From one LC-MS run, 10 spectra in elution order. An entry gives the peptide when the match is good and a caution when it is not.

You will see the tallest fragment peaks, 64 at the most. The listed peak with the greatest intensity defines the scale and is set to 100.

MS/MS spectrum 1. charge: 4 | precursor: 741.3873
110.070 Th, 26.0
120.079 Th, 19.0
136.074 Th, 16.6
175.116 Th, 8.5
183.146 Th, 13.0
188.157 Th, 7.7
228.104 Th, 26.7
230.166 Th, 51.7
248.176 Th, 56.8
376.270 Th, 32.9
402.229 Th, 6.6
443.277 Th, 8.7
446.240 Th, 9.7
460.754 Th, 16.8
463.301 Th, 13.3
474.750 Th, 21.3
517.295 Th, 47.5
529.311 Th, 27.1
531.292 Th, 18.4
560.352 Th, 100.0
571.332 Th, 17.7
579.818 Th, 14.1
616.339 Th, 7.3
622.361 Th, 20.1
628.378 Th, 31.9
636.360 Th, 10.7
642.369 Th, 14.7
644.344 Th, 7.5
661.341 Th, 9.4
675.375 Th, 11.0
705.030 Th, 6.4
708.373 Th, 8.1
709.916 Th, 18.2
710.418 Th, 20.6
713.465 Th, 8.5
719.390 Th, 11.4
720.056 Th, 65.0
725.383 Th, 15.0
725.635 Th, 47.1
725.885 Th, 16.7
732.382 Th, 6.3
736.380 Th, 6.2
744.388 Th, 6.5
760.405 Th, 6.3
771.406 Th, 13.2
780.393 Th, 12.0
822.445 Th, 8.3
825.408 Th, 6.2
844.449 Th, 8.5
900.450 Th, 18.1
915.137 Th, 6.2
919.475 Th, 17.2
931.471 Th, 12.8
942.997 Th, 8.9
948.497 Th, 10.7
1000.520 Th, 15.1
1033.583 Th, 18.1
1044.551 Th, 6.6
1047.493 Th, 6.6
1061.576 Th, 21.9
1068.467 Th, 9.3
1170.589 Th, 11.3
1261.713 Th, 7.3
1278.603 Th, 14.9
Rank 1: unknown

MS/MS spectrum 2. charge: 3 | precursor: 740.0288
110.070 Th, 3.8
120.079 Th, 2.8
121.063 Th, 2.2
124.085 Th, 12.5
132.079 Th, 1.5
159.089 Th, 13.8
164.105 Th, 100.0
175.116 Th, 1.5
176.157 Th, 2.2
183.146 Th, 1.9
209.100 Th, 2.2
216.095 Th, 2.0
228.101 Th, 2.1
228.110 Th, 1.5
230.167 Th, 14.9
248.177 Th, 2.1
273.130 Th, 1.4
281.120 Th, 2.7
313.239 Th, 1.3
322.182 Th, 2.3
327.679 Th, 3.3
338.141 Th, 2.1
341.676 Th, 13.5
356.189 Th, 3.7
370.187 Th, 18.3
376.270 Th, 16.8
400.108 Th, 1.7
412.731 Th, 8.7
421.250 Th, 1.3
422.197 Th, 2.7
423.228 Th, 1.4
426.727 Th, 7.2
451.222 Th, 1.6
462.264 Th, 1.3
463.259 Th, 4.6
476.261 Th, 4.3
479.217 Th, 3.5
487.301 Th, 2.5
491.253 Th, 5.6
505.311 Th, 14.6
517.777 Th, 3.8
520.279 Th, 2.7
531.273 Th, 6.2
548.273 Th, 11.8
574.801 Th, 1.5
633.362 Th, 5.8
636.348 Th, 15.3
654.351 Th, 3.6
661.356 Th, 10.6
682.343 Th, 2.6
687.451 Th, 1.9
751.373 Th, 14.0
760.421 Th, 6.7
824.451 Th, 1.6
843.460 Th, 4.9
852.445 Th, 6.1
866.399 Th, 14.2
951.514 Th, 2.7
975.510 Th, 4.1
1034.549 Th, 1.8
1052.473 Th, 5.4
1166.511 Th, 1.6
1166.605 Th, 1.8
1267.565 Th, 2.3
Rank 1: (tmt)-HWEIGEGGDSALTMEK(tmt) - 55% or another sequence or form - 45%
Fragment annotation:
| m/z | ion |
|---|---|
| 110.070 | imm. H |
| 159.089 | imm. W |
| 230.167 | intact tag |
| 341.676 | b3²⁺ |
| 376.270 | y1 |
| 426.727 | b5²⁺ |
| 487.301 | y2-H2O |
| 491.253 | b6²⁺ |
| 505.311 | y2 |
| 548.273 | b8²⁺ |
| 636.348 | y3 |
| 654.351 | a3 |
| 682.343 | b3 |
| 824.451 | a5 |
| 852.445 | b5 |

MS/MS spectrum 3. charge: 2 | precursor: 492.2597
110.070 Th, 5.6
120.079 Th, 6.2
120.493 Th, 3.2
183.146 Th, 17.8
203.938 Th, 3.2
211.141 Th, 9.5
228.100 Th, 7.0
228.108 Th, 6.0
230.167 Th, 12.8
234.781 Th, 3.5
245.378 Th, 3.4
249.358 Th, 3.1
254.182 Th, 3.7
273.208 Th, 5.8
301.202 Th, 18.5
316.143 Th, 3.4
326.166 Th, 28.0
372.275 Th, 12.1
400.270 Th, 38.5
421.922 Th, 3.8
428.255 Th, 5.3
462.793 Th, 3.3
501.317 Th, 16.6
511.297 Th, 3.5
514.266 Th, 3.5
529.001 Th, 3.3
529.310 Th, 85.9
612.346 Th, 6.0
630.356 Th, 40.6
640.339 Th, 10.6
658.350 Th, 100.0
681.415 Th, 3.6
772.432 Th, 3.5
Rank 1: no peptide assigned

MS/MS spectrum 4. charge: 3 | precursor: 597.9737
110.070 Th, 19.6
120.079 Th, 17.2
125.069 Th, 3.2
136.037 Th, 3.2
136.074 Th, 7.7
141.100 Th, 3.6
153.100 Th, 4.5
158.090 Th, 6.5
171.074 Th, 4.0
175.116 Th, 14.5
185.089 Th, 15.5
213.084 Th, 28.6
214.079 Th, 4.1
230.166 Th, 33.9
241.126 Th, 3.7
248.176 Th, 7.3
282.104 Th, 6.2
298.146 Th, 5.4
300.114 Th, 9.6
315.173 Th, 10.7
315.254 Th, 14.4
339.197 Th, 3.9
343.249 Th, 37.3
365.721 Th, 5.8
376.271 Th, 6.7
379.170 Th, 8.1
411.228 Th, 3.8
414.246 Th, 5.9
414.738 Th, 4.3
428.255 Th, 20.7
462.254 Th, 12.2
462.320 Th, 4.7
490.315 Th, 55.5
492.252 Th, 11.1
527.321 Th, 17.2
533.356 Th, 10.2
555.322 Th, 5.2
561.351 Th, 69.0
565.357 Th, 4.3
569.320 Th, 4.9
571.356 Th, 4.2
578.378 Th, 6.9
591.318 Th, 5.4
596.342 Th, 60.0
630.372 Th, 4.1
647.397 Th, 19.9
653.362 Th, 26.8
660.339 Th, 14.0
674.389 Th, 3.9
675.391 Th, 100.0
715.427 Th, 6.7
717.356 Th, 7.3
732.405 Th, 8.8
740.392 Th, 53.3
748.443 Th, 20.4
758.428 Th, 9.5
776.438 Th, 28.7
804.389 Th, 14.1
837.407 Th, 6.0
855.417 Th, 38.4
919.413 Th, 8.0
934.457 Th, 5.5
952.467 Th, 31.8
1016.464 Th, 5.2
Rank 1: unidentified

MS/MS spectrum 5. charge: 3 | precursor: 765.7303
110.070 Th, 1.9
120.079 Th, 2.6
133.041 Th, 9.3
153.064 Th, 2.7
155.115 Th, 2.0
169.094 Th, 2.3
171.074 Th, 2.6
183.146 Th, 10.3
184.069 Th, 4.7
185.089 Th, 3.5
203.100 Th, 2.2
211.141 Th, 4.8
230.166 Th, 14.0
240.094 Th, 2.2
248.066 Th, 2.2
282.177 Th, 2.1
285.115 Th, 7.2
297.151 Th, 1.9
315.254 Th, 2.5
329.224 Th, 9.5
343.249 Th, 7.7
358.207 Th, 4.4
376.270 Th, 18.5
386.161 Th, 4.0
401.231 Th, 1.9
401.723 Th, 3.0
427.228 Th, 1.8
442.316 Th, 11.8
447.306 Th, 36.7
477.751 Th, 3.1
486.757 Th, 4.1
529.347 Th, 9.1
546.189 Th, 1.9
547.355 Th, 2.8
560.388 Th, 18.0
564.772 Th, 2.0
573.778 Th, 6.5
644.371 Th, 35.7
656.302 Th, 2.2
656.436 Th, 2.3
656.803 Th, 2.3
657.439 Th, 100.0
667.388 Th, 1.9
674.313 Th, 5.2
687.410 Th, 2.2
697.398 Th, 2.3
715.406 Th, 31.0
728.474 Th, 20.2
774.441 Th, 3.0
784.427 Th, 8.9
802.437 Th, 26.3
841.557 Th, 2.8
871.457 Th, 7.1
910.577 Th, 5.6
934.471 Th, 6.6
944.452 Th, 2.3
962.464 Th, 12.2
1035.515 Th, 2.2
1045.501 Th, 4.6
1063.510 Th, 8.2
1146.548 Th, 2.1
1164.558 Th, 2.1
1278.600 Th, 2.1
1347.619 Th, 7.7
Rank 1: no confident match

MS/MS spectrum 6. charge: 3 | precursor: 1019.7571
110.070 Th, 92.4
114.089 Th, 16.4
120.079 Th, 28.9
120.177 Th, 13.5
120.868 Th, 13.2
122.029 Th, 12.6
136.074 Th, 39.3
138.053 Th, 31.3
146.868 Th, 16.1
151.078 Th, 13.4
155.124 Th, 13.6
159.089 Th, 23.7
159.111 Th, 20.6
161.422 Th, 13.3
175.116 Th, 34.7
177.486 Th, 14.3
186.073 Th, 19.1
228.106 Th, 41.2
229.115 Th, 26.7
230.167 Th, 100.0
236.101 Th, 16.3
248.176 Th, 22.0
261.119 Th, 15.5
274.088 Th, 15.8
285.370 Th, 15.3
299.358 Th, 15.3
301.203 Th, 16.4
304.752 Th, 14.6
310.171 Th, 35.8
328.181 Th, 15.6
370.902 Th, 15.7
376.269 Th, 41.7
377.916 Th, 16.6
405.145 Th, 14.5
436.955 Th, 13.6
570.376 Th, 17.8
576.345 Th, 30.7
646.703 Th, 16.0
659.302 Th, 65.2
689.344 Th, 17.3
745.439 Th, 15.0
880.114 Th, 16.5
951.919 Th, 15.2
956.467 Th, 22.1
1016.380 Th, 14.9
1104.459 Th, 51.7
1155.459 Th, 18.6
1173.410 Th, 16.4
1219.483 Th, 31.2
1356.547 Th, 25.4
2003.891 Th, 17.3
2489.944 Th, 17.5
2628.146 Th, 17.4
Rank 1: (ac)-VSVMNTVDTSHEDMIHDAQMDYYGTR - 60% or another sequence or form - 40%
Fragment annotation:
| m/z | ion |
|---|---|
| 110.070 | imm. H |
| 114.089 | a1 |
| 136.074 | imm. Y |
| 175.116 | y1 |
| 229.115 | b2 |
| 310.171 | b3-H2O |
| 328.181 | b3 |
| 659.302 | y5 |
| 1104.459 | y9 |
| 1219.483 | y10 |
| 1356.547 | y11 |

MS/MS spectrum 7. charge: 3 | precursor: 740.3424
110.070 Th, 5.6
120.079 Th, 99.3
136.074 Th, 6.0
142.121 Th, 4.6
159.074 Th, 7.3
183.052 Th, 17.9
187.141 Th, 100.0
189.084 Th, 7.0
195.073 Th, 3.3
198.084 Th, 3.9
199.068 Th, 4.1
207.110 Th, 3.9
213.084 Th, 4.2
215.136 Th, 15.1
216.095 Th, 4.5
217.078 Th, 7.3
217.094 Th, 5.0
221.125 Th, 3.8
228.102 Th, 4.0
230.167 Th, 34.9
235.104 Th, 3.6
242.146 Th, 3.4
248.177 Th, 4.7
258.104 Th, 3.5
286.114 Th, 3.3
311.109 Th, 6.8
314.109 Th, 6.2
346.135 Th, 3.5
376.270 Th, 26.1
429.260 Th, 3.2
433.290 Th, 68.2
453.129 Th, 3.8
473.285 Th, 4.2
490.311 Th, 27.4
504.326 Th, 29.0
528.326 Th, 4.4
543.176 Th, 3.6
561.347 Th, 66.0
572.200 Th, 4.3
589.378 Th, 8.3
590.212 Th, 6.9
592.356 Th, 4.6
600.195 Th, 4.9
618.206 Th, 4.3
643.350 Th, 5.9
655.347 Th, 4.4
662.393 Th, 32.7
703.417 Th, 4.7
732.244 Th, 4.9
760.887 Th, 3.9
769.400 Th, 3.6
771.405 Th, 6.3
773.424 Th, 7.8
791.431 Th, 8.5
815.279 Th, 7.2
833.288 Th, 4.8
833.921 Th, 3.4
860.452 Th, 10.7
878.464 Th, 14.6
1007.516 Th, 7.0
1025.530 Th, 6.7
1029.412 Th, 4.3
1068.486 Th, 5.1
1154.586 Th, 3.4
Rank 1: (ac)-SQEATEAPAMPGEGHGHNK(tmt) - 55% or another sequence or form - 45%
Fragment annotation:
| m/z | ion |
|---|---|
| 110.070 | imm. H |
| 230.167 | intact tag |
| 258.104 | b2 |
| 376.270 | y1 |
| 473.285 | y2-NH3 |
| 490.311 | y2 |
| 878.464 | y6 |

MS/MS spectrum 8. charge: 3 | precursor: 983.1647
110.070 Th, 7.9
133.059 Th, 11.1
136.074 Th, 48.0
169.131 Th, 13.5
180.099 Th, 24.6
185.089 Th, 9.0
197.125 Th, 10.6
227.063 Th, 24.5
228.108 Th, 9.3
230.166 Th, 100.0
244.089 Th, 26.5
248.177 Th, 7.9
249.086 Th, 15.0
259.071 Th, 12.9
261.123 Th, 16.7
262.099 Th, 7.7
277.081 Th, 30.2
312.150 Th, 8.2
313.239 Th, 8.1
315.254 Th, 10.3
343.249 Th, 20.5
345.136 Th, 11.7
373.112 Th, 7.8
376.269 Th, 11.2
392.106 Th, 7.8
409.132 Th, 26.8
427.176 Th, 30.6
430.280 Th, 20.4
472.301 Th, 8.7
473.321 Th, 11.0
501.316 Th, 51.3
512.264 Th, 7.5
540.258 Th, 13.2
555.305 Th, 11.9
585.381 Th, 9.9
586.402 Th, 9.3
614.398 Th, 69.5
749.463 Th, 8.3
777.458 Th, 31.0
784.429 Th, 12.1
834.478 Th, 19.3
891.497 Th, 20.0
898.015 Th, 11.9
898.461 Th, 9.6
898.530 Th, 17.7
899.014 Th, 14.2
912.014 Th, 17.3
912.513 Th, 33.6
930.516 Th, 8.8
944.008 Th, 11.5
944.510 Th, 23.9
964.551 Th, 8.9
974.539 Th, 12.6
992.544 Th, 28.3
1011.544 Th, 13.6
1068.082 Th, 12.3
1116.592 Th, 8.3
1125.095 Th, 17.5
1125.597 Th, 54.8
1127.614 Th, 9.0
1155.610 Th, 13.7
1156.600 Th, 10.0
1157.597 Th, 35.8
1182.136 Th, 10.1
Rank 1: no confident match

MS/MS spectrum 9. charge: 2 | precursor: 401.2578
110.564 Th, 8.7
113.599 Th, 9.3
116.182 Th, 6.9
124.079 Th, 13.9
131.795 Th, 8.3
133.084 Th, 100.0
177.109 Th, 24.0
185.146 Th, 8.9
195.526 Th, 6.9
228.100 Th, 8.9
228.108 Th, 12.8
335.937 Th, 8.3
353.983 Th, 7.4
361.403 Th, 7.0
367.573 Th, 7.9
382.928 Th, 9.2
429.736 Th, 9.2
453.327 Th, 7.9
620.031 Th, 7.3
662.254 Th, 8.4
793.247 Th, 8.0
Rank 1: none found

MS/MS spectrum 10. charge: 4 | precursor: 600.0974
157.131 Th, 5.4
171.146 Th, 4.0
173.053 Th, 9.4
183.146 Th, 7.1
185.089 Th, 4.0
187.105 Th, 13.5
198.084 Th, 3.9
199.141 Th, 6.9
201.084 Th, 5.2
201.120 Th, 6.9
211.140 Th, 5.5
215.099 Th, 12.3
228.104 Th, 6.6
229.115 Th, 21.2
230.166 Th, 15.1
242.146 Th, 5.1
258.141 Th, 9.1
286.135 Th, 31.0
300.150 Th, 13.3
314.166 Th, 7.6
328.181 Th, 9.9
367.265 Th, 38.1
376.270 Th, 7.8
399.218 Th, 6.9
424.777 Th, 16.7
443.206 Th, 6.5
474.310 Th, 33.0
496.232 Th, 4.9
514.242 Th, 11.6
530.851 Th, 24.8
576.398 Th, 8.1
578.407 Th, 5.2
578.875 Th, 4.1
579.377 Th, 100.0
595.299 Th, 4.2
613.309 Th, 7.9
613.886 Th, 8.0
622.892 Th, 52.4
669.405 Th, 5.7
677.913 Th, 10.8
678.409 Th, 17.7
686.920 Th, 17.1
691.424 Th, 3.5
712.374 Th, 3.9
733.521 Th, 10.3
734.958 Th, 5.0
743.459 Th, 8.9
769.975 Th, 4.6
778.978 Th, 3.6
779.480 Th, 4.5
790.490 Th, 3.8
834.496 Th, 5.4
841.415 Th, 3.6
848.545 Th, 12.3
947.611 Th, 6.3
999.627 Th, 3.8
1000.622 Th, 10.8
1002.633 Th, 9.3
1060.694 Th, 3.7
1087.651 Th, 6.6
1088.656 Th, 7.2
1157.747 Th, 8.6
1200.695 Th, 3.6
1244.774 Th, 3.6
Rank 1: not identified

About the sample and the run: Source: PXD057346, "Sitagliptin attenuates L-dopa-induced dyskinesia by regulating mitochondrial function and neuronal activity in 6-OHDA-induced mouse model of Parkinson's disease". The sample was sourced from Mus musculus. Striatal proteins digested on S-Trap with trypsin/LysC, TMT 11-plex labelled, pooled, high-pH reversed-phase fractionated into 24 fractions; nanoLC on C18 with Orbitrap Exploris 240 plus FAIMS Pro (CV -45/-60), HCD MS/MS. Recorded for this sample: run type: fraction series; material: striatum; mixed conditions: vehicle + L-dopa and sitagliptin + L-dopa; fraction: fraction 11. Protein digestion was performed with trypsin. Instrument used: Orbitrap Exploris 240. Fragmentation used: HCD.